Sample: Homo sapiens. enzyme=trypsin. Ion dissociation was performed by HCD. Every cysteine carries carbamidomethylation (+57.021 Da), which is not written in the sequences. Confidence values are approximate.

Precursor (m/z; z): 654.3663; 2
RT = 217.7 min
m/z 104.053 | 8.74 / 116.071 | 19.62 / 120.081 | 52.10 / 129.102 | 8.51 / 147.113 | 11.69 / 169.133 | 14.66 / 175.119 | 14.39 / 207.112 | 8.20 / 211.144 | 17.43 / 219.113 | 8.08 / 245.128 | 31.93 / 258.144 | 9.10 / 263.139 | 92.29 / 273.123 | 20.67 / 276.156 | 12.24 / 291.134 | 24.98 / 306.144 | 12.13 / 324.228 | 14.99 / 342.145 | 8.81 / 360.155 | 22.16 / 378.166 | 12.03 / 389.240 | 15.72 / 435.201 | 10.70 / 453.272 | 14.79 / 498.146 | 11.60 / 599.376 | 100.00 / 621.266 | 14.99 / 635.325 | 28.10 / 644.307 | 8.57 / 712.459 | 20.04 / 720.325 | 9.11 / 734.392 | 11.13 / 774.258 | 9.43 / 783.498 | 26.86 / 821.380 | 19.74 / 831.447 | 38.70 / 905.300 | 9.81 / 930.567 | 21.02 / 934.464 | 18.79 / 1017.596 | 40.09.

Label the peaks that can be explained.
147.113: y1; 276.156: y2; 389.240: y3; 599.376: y5; 712.459: y6; 783.498: y7; 930.567: y8; 1017.596: y9; 291.134: b2; 378.166: b3; 129.102: y1-18; 258.144: y2-18; 273.123: b2-18; 360.155: b3-18; 116.071: a1; 263.139: a2; 211.144: int IP; 219.113: int FA; 306.144: int SFA; 324.228: int IPL; 453.272: int PLIE; 120.081: imm(F)

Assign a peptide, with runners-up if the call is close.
{"[Acetyl]-TFSFAIPLIEK": "secure"}

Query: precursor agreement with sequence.
Taking 654.3659 as the calculated m/z, the error equals +0.6 ppm.

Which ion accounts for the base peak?
m/z: 599.376 | Ion: y5 | Description: the last 5 residues (PLIEK), charge 1+

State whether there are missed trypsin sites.
No.